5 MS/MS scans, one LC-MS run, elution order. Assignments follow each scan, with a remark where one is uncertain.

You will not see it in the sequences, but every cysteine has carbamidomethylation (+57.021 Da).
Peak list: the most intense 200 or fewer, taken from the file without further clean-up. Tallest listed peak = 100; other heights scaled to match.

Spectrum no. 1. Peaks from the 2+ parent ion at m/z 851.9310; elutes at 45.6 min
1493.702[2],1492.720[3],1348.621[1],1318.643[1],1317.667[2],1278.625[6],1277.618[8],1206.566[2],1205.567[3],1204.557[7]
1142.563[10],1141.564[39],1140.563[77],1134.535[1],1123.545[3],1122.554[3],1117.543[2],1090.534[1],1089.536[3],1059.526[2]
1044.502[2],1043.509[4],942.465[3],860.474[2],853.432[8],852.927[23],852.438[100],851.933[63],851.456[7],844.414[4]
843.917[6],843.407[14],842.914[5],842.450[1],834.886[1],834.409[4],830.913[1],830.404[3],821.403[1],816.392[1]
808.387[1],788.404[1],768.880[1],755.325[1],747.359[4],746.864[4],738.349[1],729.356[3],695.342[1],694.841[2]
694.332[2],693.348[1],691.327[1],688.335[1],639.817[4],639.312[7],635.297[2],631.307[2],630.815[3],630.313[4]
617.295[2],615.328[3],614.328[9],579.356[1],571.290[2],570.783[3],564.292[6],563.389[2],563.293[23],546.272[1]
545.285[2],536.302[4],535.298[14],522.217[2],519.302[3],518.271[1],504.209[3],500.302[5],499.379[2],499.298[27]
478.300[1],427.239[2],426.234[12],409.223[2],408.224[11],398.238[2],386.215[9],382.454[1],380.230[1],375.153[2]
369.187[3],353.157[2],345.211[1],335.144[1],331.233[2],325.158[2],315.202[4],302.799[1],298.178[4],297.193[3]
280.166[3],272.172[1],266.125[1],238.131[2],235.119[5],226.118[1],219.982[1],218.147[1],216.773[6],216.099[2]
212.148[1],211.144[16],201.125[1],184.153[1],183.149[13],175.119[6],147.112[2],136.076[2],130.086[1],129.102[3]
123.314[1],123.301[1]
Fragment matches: 175.12 y1, 386.22 y3, 499.30 y4, 614.33 y5, 729.36 y6, 843.41 y7, 942.47 y8, 1043.51 y9, 1140.56 y10, 570.78 y10²⁺, 1277.62 y11, 639.31 y11²⁺, 1492.72 y13, 746.86 y13²⁺, 211.14 b2, 298.18 b3, 426.23 b4, 563.29 b5, 860.47 b8, 1089.54 b10, 1204.56 b11, 1317.67 b12, 369.19 y3-NH3, 1122.55 y10-H2O, 1123.55 y10-NH3, 630.31 y11-H2O²⁺, 694.33 y12-H2O²⁺, 738.35 y13-NH3²⁺, 280.17 b3-H2O, 408.22 b4-H2O, 545.29 b5-H2O, 546.27 b5-NH3, 842.45 b8-H2O, 183.15 a2, 398.24 a4, 535.30 a5, 842.91 parent-H2O²⁺, 851.93 parent²⁺, 201.13 internal LS, 216.10 internal SQ, 235.12 internal HP, 238.13 internal QH-CO, 266.13 internal QH, 335.14 internal SQH-H2O, 353.16 internal SQH, 184.15 a2 M+1, 212.15 b2 M+1, 427.24 b4 M+1, 500.30 y4 M+1, 536.30 a5 M+1, 564.29 b5 M+1, 571.29 y10²⁺ M+1, 615.33 y5 M+1, 630.82 y11-H2O²⁺ M+1, 639.82 y11²⁺ M+1, 747.36 y13²⁺ M+1, 844.41 y7 M+1, 852.44 parent²⁺ M+1, 1090.53 b10 M+1, 1141.56 y10 M+1, 1142.56 y10 M+2, 1205.57 b11 M+1, 1206.57 b11 M+2, 1278.63 y11 M+1
Call: [Delta:H(2)C(2)]-ALSQHPTVNDDLPNR
Confidence: 0.85
Other candidates: something else, probability 0.15
Monoisotopic mass: 1701.8434 Da | Intensity explained: 81% | From protein: Flavin-containing monooxygenase 5 (Fmo5, P97872) | Protein positions: 278-292

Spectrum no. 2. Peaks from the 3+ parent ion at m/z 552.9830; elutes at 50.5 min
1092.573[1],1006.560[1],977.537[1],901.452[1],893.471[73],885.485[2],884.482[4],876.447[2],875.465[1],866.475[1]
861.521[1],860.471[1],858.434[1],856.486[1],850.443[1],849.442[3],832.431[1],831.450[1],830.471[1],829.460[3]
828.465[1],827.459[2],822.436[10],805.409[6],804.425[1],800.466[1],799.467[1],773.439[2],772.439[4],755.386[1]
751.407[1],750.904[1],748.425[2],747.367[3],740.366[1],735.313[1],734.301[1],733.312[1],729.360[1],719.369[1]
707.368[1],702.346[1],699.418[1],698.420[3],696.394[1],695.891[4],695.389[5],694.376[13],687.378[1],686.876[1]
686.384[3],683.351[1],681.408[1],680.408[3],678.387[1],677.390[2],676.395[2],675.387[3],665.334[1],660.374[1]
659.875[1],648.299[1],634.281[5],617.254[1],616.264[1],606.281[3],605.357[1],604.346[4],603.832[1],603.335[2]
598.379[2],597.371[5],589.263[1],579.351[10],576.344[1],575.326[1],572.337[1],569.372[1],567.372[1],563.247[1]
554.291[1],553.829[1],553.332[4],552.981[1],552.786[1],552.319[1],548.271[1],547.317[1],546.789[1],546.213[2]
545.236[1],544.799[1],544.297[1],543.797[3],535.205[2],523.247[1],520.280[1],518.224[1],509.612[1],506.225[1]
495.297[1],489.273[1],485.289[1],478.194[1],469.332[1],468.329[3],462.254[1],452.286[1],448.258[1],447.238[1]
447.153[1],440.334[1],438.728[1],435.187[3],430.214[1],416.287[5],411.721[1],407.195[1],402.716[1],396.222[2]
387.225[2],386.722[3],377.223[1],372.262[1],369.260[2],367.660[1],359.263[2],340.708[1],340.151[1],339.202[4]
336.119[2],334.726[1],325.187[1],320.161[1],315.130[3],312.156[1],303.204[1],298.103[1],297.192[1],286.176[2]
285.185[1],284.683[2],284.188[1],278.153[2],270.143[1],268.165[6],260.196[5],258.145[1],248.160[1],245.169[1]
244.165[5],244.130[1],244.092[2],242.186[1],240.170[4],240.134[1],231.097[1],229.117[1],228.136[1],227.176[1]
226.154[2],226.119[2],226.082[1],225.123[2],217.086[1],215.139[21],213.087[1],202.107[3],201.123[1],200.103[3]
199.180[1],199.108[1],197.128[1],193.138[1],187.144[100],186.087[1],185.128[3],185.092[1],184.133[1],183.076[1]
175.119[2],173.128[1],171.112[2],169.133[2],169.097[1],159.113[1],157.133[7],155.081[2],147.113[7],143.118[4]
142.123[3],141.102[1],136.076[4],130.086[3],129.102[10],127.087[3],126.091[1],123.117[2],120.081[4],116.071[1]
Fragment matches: 147.11 y1, 244.17 y2, 372.26 y3, 572.34 y5, 686.38 y6, 849.44 y7, 977.54 y8, 489.27 y8²⁺, 1092.57 y9, 546.79 y9²⁺, 603.34 y10²⁺, 659.88 y11²⁺, 695.39 y12²⁺, 268.17 b2, 339.20 b3, 452.29 b4, 680.41 b6, 129.10 y1-H2O, 130.09 y1-NH3, 226.15 y2-H2O, 832.43 y7-NH3, 686.88 y12-NH3²⁺, 750.90 y13-NH3²⁺, 240.17 a2, 552.98 parent³⁺, 136.08 Y immonium, 245.17 y2 M+1, 603.83 y10²⁺ M+1, 660.37 y11²⁺ M+1, 681.41 b6 M+1, 687.38 y12-NH3²⁺ M+1, 695.89 y12²⁺ M+1, 696.39 y12²⁺ M+2, 751.41 y13-NH3²⁺ M+1, 850.44 y7 M+1
Call: [Delta:H(2)C(2)]-IQALLDKYNAEKPK
Confidence: 0.40
Other candidates: RVLVETEGPAGVAVMK as its M+1 isotope, probability 0.15; something else, probability 0.45
The fragments do not clearly separate these candidates.

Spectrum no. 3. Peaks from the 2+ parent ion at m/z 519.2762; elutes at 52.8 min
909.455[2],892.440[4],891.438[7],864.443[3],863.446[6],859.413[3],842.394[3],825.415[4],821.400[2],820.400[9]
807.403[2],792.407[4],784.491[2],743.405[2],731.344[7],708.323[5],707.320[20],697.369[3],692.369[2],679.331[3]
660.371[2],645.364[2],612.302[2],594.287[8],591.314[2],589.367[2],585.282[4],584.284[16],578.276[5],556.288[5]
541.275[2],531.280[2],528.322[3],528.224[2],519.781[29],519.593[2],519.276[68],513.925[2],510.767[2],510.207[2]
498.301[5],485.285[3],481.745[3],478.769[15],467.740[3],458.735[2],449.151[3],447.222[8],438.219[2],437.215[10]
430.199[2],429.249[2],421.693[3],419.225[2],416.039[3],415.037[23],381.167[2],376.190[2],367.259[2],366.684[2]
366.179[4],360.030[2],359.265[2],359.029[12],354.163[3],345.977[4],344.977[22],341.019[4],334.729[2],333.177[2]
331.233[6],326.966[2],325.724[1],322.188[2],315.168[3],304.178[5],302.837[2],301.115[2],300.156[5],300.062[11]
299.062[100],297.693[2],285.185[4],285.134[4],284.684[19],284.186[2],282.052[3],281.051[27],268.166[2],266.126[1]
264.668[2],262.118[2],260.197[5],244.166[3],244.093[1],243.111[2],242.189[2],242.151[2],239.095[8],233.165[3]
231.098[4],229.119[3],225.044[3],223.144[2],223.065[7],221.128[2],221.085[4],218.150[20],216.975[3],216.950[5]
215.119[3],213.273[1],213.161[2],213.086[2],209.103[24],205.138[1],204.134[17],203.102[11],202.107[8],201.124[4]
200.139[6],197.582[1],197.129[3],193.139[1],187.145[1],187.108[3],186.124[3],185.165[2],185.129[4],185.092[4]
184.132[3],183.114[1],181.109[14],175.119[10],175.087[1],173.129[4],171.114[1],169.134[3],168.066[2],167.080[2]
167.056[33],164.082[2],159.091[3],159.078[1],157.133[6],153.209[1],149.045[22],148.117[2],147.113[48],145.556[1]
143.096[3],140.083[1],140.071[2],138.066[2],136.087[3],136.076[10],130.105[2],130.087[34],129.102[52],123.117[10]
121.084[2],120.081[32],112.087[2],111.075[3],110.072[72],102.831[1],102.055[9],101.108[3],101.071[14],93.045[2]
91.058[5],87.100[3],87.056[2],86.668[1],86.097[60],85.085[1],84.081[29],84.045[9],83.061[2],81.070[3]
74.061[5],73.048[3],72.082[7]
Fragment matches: 147.11 y1, 218.15 y2, 331.23 y3, 591.31 y5, 692.37 y6, 578.28 b4, 707.32 b5, 354.16 b5²⁺, 820.40 b6, 891.44 b7, 129.10 y1-H2O, 130.09 y1-NH3, 200.14 y2-H2O, 201.12 y2-NH3, 437.22 b7-H2O²⁺, 792.41 a6, 863.45 a7, 510.77 parent-NH3²⁺, 519.28 parent²⁺, 74.06 T immonium, 84.05 E-H2O immonium, 84.08 K-NH3 immonium, 86.10 L/I immonium, 101.11 K immonium, 102.06 E immonium, 112.09 R-NH3 immonium, 120.08 F immonium, 85.09 K-NH3 immonium M+1, 87.10 L/I immonium M+1, 121.08 F immonium M+1, 130.11 y1-H2O M+1, 148.12 y1 M+1, 519.78 parent²⁺ M+1, 708.32 b5 M+1, 821.40 b6 M+1, 864.44 a7 M+1, 892.44 b7 M+1
Call: [Acetyl]-RFTMELAK
Confidence: 0.30
Other candidates: something else, probability 0.70

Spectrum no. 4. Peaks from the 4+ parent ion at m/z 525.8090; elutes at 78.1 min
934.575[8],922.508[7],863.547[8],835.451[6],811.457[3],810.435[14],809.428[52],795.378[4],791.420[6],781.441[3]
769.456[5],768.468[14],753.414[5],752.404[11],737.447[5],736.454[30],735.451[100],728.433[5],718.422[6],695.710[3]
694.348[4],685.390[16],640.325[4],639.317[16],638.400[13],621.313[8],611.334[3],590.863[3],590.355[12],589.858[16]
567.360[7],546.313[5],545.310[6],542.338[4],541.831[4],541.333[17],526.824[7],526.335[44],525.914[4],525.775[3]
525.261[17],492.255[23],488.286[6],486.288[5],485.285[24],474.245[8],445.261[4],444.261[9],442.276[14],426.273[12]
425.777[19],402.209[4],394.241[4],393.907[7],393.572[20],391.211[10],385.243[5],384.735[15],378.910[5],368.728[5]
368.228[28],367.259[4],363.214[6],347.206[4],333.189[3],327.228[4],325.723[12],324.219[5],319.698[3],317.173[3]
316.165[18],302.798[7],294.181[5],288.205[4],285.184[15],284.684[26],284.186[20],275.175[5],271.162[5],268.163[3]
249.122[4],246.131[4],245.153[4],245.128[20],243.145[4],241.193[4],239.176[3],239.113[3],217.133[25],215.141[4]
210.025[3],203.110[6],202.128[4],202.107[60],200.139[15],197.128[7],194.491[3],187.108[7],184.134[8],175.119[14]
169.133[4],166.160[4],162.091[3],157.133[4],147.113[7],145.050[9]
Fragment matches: 175.12 y1, 288.21 y2, 442.28 y4, 638.40 y6, 319.70 y6²⁺, 735.45 y7, 368.23 y7²⁺, 863.55 y8, 934.58 y9, 541.33 y10²⁺, 589.86 y11²⁺, 393.57 y11³⁺, 391.21 b4, 492.26 b5, 639.32 b6, 752.40 b7, 809.43 b8, 922.51 b9, 488.29 b14³⁺, 718.42 y7-NH3, 474.25 b5-H2O, 621.31 b6-H2O, 791.42 b8-H2O, 363.21 a4, 169.13 internal PV-CO, 197.13 internal PV, 200.14 internal AK, 217.13 internal PF-CO, 239.11 internal HT, 245.13 internal PF, 249.12 internal TF, 268.16 internal GIP, 294.18 internal PPV, 316.17 internal PFA, 347.21 internal FAK, 394.24 internal AKPP, 444.26 internal PFAK, 246.13 internal PF M+1, 368.73 y7²⁺ M+1, 393.91 y11³⁺ M+1, 445.26 internal PFAK M+1, 541.83 y10²⁺ M+1, 542.34 y10²⁺ M+2, 590.36 y11²⁺ M+1, 640.33 b6 M+1, 736.45 y7 M+1, 753.41 b7 M+1, 810.44 b8 M+1
Call: [Delta:H(2)C(2)]-AGVHTFLGIPFAKPPVGPLR
Confidence: 0.80
Other candidates: something else, probability 0.20

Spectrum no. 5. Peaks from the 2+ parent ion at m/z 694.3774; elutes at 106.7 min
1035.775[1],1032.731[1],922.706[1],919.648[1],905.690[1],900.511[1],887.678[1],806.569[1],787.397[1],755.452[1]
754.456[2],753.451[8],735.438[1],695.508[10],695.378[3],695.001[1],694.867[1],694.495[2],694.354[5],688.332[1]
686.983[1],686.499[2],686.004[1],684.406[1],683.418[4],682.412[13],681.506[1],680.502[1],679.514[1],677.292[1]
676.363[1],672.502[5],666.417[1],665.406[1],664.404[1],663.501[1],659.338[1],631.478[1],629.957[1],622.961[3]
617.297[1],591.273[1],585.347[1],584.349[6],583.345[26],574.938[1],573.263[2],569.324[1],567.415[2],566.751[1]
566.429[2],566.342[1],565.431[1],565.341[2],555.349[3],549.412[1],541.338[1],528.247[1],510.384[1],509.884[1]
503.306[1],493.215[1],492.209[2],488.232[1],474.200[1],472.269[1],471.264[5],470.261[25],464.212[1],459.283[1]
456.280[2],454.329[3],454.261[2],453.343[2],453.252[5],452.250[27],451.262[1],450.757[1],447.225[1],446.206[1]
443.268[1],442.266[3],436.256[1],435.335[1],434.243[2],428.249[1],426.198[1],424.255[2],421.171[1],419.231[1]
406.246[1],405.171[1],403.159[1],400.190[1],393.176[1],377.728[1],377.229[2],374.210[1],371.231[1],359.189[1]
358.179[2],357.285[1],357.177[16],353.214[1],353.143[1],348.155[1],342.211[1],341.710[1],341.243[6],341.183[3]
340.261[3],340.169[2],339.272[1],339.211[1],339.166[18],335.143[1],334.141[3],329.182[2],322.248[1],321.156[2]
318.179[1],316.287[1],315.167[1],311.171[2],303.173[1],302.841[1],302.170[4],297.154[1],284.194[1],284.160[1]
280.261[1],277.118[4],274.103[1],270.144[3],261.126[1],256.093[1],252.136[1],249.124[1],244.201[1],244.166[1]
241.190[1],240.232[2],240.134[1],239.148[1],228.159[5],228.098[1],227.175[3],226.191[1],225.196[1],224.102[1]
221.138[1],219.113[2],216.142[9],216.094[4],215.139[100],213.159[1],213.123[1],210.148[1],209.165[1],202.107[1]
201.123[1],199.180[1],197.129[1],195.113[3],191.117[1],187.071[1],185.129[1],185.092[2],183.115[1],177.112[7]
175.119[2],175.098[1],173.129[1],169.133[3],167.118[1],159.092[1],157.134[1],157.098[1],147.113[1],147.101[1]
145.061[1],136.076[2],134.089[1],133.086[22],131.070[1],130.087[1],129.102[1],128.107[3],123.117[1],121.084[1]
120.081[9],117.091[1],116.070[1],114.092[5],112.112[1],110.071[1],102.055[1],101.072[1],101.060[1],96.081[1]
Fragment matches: 215.14 y2, 302.17 y3, 359.19 y4, 488.23 y5, 213.12 b2, 270.14 b3, 357.18 b4, 470.26 b5, 583.35 b6, 682.41 b7, 753.45 b8, 900.51 b9, 197.13 y2-H2O, 284.16 y3-H2O, 341.18 y4-H2O, 617.30 y6-H2O, 688.33 y7-H2O, 787.40 y8-H2O, 195.11 b2-H2O, 252.14 b3-H2O, 339.17 b4-H2O, 452.25 b5-H2O, 664.40 b7-H2O, 735.44 b8-H2O, 128.11 a1, 185.13 a2, 329.18 a4, 442.27 a5, 555.35 a6, 145.06 internal GS, 157.10 internal SP-CO, 173.13 internal SL-CO, 183.12 internal SL-H2O, 185.09 internal SP, 187.07 internal EG, 191.12 internal AF-CO, 199.18 internal LI-CO, 201.12 internal SL, 213.16 internal IV, 219.11 internal AF, 227.18 internal LI, 249.12 internal FE-CO, 256.09 internal EGS-H2O, 274.10 internal EGS, 277.12 internal FE, 284.19 internal IVA, 315.17 internal GGSL, 318.18 internal VAF, 334.14 internal FEG, 348.16 internal AFE, 371.23 internal GSLI, 421.17 internal FEGS, 447.23 internal VAFE, 102.06 E immonium, 120.08 F immonium, 121.08 F immonium M+1, 216.14 y2 M+1, 303.17 y3 M+1, 335.14 internal FEG M+1, 340.17 b4-H2O M+1, 358.18 b4 M+1, 443.27 a5 M+1, 453.25 b5-H2O M+1, 471.26 b5 M+1, 472.27 b5 M+2, 584.35 b6 M+1, 585.35 b6 M+2, 665.41 b7-H2O M+1, 683.42 b7 M+1, 754.46 b8 M+1
Call: [Acetyl]-LGGSLIVAFEGSPV
Confidence: 0.90
Monoisotopic mass: 1386.7395 Da | Intensity explained: 65% | From protein: Destrin (Dstn, Q9R0P5) | Protein positions: 152-165

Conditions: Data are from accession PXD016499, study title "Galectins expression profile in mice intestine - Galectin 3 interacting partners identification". The specimen is from Mus musculus. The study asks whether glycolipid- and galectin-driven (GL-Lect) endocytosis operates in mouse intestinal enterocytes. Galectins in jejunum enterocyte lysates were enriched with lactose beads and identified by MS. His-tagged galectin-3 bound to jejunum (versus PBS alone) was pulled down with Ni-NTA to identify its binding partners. The protease here was trypsin. The technique used to fragment the peptides was HCD.